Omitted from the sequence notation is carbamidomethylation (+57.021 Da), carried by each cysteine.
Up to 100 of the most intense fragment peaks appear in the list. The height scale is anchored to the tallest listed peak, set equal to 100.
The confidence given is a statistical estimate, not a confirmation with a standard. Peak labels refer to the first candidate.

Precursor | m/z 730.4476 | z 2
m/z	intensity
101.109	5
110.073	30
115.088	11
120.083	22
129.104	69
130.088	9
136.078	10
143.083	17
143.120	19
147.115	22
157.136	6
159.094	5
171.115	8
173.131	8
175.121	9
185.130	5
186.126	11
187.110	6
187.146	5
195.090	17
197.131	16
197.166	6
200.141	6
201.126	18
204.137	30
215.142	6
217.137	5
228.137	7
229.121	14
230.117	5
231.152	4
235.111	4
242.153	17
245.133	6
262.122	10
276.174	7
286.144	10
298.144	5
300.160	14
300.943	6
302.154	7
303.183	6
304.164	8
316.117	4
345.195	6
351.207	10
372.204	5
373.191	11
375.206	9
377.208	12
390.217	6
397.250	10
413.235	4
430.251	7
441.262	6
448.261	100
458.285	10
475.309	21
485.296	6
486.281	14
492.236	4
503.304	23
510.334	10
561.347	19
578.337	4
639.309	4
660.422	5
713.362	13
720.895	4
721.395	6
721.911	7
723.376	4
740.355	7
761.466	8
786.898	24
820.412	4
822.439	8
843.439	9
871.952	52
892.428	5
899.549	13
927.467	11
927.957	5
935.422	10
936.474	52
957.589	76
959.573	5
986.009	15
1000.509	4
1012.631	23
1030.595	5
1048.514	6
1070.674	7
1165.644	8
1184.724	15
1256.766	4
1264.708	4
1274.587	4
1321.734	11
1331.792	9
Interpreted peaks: {"147.115": "y1", "204.137": "y2", "351.207": "y3", "448.261": "y4", "561.347": "y5", "660.422": "y6", "761.466": "y7", "957.589": "y9", "1070.674": "y10", "1184.724": "y11", "1331.792": "y12", "276.174": "b2", "390.217": "b3", "503.304": "b4", "899.549": "b8", "1012.631": "b9", "1256.766": "b11", "129.104": "y1-H2O", "130.088": "y1-NH3", "186.126": "y2-H2O", "187.110": "y2-NH3", "430.251": "y4-H2O", "372.204": "b3-H2O", "373.191": "b3-NH3", "485.296": "b4-H2O", "486.281": "b4-NH3", "101.109": "a1", "475.309": "a4", "302.154": "PFG internal", "375.206": "FNL internal", "397.250": "PVTV internal", "510.334": "PVTVL internal", "120.083": "imm F"}
Possible identities: {"KFNLPVTVLPFGK": "high, 99%"}
Mods: none; Formula: C72H114N16O16; Calculated mass: 1458.8599 Da; Matched intensity: 48%; Cleavages seen: 11 of 12; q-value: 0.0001

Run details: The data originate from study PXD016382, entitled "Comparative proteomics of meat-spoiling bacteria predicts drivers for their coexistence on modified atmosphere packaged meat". The sample: material: bacterial cells; medium: meat simulation medium; time: exponential growth phase. Digested with trypsin. Instrument and fragmentation method: Q Exactive HF-X, HCD.